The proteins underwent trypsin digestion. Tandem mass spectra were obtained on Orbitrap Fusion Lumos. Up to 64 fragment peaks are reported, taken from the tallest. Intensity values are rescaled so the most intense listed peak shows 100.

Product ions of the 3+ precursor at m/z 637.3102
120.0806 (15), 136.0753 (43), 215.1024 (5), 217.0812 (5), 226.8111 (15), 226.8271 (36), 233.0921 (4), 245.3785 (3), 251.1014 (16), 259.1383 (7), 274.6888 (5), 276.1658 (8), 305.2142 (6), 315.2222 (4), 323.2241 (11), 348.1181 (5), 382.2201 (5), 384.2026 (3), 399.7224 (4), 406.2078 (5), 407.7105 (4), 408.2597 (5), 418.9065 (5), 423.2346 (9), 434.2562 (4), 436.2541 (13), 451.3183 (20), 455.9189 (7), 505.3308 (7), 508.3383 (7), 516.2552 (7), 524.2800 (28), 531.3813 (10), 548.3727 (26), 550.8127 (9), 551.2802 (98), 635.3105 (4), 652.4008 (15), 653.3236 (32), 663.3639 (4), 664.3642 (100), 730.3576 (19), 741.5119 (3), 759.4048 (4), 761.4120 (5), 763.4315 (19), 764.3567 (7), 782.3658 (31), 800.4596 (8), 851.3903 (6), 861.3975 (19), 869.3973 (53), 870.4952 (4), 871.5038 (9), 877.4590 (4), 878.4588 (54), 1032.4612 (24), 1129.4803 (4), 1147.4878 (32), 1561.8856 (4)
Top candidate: [TMTpro]-MDLVDYSEETFTR, secure, 99%
Elemental formula: C77[13C]7H129N17[15N]2O29S | Calculated monoisotopic mass: 1908.9100 Da | Explained intensity: 68% | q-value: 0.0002 | Measured neutral mass: 1908.909 Da | Residues whose order the peaks leave open: T12-R13
What each peak is: 120.0806 = imm F, 136.0753 = imm Y, 215.1024 = internal VD, 217.0812 = internal SE, 233.0921 = internal YS-H2O, 251.1014 = internal YS, 259.1383 = y2-NH3, 276.1658 = y2, 305.2142 = tag ion, 406.2078 = y3-NH3, 408.2597 = a1, 423.2346 = y3, 436.2541 = b1, 524.2800 = y4, 551.2802 = b2, 635.3105 = y5-H2O, 653.3236 = y5, 664.3642 = b3, 763.4315 = b4, 764.3567 = y6-H2O, 782.3658 = y6, 851.3903 = y7-H2O, 869.3973 = y7, 878.4588 = b5, 1032.4612 = y8, 1129.4803 = y9-H2O, 1147.4878 = y9